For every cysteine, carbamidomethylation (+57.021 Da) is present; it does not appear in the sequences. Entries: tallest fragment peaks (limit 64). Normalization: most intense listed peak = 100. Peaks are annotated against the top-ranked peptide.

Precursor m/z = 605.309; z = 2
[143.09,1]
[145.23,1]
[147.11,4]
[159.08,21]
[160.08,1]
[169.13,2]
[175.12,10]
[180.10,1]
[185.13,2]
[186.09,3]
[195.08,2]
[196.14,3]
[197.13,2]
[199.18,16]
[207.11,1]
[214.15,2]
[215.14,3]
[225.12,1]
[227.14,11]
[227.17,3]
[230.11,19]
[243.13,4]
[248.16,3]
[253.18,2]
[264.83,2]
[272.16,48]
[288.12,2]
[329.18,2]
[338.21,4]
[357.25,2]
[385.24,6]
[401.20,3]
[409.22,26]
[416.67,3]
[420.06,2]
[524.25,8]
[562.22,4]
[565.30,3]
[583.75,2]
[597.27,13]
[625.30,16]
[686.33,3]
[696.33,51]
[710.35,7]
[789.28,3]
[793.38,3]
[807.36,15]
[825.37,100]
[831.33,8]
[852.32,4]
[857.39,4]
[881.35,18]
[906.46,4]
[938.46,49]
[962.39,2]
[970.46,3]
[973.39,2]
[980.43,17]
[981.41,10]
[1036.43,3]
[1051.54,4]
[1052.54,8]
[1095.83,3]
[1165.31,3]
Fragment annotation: y7 at 825.37, y6 at 696.33, y8 at 938.46, b3 at 272.16, y3 at 409.22, b2 at 159.08, LI-CO internal at 199.18, y5 at 625.30, y7-H2O at 807.36, y1 at 175.12, y4 at 524.25, b4 at 385.24, IE internal at 243.13, y9 at 1051.54, IE-CO internal at 215.14, LI internal at 227.17, a4 at 357.25, AL internal at 185.13, ATD internal at 288.12, IE-H2O internal at 225.12, b2 13C at 160.08
Sequence: SALIEATDSFR
Confidence in the match: high, 99%
Precursor neutral mass: 1208.603 Da
Residues the ladder does not order: S1-A2, S9-F10

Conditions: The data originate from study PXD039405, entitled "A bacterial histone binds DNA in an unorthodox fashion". Conditions of this sample: organism: Bdellovibrio bacteriovorus; material: cells; extract: whole cell extract; method: Q Exactive, HCD, 120 min gradient. Proteins were proteolysed with trypsin. Fragment ions were generated by HCD.